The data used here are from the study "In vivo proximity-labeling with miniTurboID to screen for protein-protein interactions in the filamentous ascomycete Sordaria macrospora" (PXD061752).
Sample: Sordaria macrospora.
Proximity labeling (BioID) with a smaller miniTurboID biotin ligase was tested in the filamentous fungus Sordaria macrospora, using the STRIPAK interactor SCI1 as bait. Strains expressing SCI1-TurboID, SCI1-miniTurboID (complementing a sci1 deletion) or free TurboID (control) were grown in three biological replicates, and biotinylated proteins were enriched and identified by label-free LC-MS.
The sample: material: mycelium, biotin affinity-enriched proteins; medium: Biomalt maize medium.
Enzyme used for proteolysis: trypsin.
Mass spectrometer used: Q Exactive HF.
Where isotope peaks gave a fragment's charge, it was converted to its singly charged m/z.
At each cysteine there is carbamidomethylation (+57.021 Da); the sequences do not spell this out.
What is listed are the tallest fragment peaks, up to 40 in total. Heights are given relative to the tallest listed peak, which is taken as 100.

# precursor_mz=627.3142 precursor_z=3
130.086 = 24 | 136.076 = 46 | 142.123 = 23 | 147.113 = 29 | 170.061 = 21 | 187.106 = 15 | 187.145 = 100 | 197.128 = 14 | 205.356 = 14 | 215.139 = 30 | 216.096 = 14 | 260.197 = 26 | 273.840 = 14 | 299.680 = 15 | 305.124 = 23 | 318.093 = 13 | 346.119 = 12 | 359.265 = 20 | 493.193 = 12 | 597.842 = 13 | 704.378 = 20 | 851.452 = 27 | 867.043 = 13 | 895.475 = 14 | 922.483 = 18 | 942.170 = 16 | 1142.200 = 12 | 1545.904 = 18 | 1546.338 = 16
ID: ITIDGDTNQAFTEDVLK - 0.90
PTMs: none | Error: -0.2 ppm | Explained intensity: 53% | Bonds covered: 7 of 16 | Source protein: Transketolase (SMACR_04018, A0A8S8ZPE7) | Location: 191-207 | Measured neutral mass: 1878.921 Da | Order not fixed by the main ion series: I1-T2, I3-Q9, T12-D14
Peaks accounted for: 187.145 (a(2)) | 215.139 (b(2)) | 147.113 (y(1)) | 851.452 (y(7)) | 260.197 (y(2)) | 130.086 (y(1)-NH3) | 704.378 (y(6)) | 359.265 (y(3)) | 922.483 (y(8)) | 197.128 (b(2)-H2O) | 216.096 (internal TN) | 493.193 (internal FTED)